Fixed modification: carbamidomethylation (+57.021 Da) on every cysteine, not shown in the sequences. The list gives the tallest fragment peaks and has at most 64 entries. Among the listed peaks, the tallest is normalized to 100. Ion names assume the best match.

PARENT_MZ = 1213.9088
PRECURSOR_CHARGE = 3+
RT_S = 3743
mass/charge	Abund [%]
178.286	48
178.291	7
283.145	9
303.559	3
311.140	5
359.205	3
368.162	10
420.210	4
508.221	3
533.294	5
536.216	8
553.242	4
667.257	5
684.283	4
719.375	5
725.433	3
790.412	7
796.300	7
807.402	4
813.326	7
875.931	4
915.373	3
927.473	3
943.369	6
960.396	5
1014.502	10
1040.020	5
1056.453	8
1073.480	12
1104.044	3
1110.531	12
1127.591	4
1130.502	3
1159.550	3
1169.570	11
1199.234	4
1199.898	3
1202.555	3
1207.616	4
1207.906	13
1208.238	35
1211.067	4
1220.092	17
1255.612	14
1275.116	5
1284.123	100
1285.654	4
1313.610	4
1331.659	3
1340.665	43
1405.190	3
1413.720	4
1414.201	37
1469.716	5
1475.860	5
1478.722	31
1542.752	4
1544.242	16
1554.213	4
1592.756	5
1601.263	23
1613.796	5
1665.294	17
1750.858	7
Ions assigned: {"420.21": "y4", "533.29": "y5", "719.38": "y6", "790.41": "y7", "927.47": "y8", "1014.50": "y9", "1127.59": "y10", "1285.65": "y12", "1413.72": "y13", "1542.75": "y14", "1613.80": "y15", "807.40": "y15^2+", "1750.86": "y16", "875.93": "y16^2+", "1040.02": "y19^2+", "1104.04": "y20^2+", "1169.57": "y21^2+", "1220.09": "y22^2+", "1255.61": "y23^2+", "1284.12": "y24^2+", "1340.67": "y25^2+", "1414.20": "y26^2+", "1478.72": "y27^2+", "1544.24": "y28^2+", "1601.26": "y29^2+", "1665.29": "y31^2+", "1110.53": "y31^3+", "1159.55": "y32^3+", "311.14": "b2", "368.16": "b3", "553.24": "b5", "684.28": "b6", "813.33": "b7", "960.40": "b8", "1073.48": "b9", "1130.50": "b10", "1313.61": "b24^2+", "1554.21": "b28^2+", "1275.12": "y24-H2O^2+", "1331.66": "y25-H2O^2+", "1405.19": "y26-H2O^2+", "1469.72": "y27-H2O^2+", "1592.76": "y29-NH3^2+", "536.22": "b5-NH3", "667.26": "b6-NH3", "796.30": "b7-NH3", "943.37": "b8-NH3", "1056.45": "b9-NH3", "283.15": "a2", "1207.91": "prec-H2O^3+", "1208.24": "prec-NH3^3+"}
Proposed peptides:
* YFGANMEFIGATMQQTVHAEQSAISHAWLSGEK, probability 0.99
Cleavages seen: 26 of 32; Species: Escherichia coli; Order not shown by the fragments: Q15-V17, S22-A23, S30-K33

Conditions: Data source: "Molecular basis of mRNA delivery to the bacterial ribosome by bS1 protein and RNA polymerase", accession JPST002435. The biological material was derived from Escherichia coli. The sample: fraction: peptide SEC fraction 6. Proteins were cut into peptides with trypsin. Instrument and fragmentation method: Orbitrap Fusion Lumos, HCD.